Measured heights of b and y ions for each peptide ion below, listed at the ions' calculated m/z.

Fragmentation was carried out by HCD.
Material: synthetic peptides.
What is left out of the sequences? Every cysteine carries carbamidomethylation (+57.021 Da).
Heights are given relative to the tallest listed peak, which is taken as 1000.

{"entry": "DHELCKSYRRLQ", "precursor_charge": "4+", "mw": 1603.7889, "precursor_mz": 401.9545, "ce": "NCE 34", "ions": [[147.076,100,"y1"],[253.093,456,"b2"],[260.160,28,"y2"],[286.685,14,"y4^2"],[368.217,76,"y5^2"],[370.866,64,"y8^3"],[382.136,521,"b3"],[408.561,59,"y9^3"],[411.733,1000,"y6^2"],[416.262,66,"y3"],[449.219,22,"b10^3"],[451.575,38,"y10^3"],[475.780,703,"y7^2"],[495.220,129,"b4"],[497.261,95,"y11^3"],[555.795,470,"y8^2"],[612.338,71,"y9^2"],[676.859,50,"y10^2"]]}

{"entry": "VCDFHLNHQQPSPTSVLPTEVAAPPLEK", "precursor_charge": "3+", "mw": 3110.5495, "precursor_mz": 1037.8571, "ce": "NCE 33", "ions": [[147.113,15,"y1"],[260.106,31,"b2"],[276.155,20,"y2"],[375.133,56,"b3"],[389.239,14,"y3"],[486.292,84,"y4"],[512.227,10,"b8^2"],[522.202,11,"b4"],[583.345,1000,"y5"],[632.861,8,"y12^2"],[640.285,159,"b10^2"],[654.382,147,"y6"],[659.261,58,"b5"],[688.812,15,"b11^2"],[725.419,89,"y7"],[732.328,87,"b12^2"],[772.345,69,"b6"],[780.854,10,"b13^2"],[824.488,53,"y8"],[824.961,7,"y16^2"],[831.378,45,"b14^2"],[874.894,60,"b15^2"],[886.388,43,"b7"],[924.428,55,"b16^2"],[953.530,24,"y9"],[980.970,51,"b17^2"],[1023.447,60,"b8"],[1054.578,27,"y10"],[1144.542,8,"b20^2"],[1151.631,259,"y11"],[1194.076,6,"b21^2"],[1264.715,58,"y12"],[1279.564,186,"b10"],[1363.783,10,"y13"],[1450.815,15,"y14"],[1463.648,29,"b12"],[1648.916,15,"y16"],[1833.000,9,"y18"],[1960.933,10,"b17"]]}

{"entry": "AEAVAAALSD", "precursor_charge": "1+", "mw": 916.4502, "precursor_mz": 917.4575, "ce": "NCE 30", "ions": [[134.045,7,"y1"],[201.087,225,"b2"],[221.077,118,"y2"],[272.124,775,"b3"],[334.161,96,"y3"],[371.193,354,"b4"],[405.198,28,"y4"],[442.230,506,"b5"],[476.235,43,"y5"],[513.267,1000,"b6"],[547.272,41,"y6"],[584.304,830,"b7"],[646.341,15,"y7"],[697.388,127,"b8"],[784.420,20,"b9"]]}

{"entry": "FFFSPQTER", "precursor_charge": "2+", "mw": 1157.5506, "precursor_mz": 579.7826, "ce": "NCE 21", "ions": [[295.144,693,"b2"],[432.714,183,"y7^2"],[442.213,228,"b3"],[506.248,178,"y8^2"],[529.245,265,"b4"],[630.321,974,"y5"],[717.353,525,"y6"],[864.421,1000,"y7"]]}

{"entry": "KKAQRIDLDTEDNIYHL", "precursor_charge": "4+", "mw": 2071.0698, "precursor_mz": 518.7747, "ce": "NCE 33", "ions": [[129.102,513,"b2^2"],[132.102,110,"y1"],[257.197,67,"b2"],[269.161,906,"y2"],[273.158,23,"y4^2"],[280.840,23,"b7^3"],[328.234,11,"b3"],[356.877,62,"b9^3"],[363.243,13,"b6^2"],[390.559,39,"b10^3"],[420.756,235,"b7^2"],[432.224,884,"y3"],[477.298,175,"b8^2"],[534.812,1000,"b9^2"],[545.308,213,"y4"],[585.336,717,"b10^2"],[612.394,20,"b5"],[649.857,327,"b11^2"],[659.351,152,"y5"],[707.370,398,"b12^2"],[764.392,294,"b13^2"],[774.378,186,"y6"],[840.505,44,"b7"],[1068.616,30,"b9"]]}

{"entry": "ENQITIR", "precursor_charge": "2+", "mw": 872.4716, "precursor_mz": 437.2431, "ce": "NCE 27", "ions": [[175.119,182,"y1"],[244.093,45,"b2"],[288.203,163,"y2"],[315.700,15,"y5^2"],[372.151,46,"b3"],[372.722,18,"y6^2"],[389.251,1000,"y3"],[485.235,4,"b4"],[502.335,455,"y4"],[630.393,310,"y5"],[744.436,35,"y6"]]}

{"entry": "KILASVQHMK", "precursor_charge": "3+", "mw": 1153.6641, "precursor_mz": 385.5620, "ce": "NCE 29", "ions": [[147.113,1000,"y1"],[208.110,84,"y3^2"],[242.186,52,"b2"],[278.153,502,"y2"],[321.673,73,"y5^2"],[365.189,356,"y6^2"],[370.737,163,"b7^2"],[400.708,250,"y7^2"],[415.212,821,"y3"],[426.307,223,"b4"],[457.250,94,"y8^2"],[513.340,282,"b5"],[543.271,503,"y4"],[642.339,303,"y5"],[729.371,844,"y6"],[740.466,260,"b7"],[800.408,963,"y7"],[913.492,227,"y8"]]}

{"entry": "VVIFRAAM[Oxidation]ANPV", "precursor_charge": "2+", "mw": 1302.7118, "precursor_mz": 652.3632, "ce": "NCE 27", "ions": [[199.144,129,"b2"],[215.139,1000,"y2"],[312.228,25,"b3"],[329.182,43,"y3"],[400.219,7,"y4"],[452.757,36,"b8^2"],[488.276,22,"b9^2"],[545.297,57,"b10^2"],[547.254,4,"y5"],[593.824,17,"b11^2"],[615.398,22,"b5"],[618.292,4,"y6"],[686.435,14,"b6"],[757.472,46,"b7"],[845.430,10,"y8"],[904.507,54,"b8"],[975.544,84,"b9"],[1089.587,688,"b10"],[1105.582,57,"y10"]]}

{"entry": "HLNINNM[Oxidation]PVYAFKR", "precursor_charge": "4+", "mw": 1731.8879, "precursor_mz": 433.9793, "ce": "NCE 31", "ions": [[175.119,375,"y1"],[225.645,149,"y3^2"],[251.150,480,"b2"],[261.163,24,"y4^2"],[294.173,63,"y7^3"],[296.664,22,"b5^2"],[303.214,189,"y2"],[342.695,107,"y5^2"],[353.685,78,"b6^2"],[365.193,483,"b3"],[381.199,35,"y9^3"],[392.229,90,"y6^2"],[427.203,41,"b7^2"],[440.756,684,"y7^2"],[450.282,338,"y3"],[456.908,29,"y11^3"],[478.277,380,"b4"],[514.273,134,"y8^2"],[520.266,18,"b13^3"],[521.319,283,"y4"],[571.295,32,"y9^2"],[684.383,1000,"y5"],[706.363,196,"b6"],[783.451,266,"y6"],[880.504,349,"y7"]]}